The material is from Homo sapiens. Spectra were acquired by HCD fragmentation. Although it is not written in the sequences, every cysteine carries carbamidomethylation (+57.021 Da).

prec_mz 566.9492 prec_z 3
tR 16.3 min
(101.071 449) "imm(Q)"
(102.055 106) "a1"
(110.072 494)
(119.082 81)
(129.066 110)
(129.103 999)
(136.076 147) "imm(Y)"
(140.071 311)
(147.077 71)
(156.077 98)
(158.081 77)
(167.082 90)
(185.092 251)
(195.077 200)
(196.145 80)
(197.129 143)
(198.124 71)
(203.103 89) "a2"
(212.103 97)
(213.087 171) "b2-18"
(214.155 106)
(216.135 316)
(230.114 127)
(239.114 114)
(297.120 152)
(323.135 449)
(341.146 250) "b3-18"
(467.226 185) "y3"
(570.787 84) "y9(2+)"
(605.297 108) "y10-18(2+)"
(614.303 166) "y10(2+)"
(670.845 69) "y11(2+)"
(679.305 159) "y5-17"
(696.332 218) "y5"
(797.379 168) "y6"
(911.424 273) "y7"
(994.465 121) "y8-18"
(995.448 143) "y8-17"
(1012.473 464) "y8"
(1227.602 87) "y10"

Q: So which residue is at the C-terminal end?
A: E = glutamate.

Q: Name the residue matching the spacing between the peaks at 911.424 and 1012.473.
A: The observed gap, 101.049, agrees with the residue mass of threonine (T), 101.048.

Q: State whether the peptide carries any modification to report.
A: The answer is no.

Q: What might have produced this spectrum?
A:
1. ETQISKTNTQTYRE, probability 99%

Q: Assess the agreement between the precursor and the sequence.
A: We calculate m/z 566.9480, so the error is +2.2 ppm.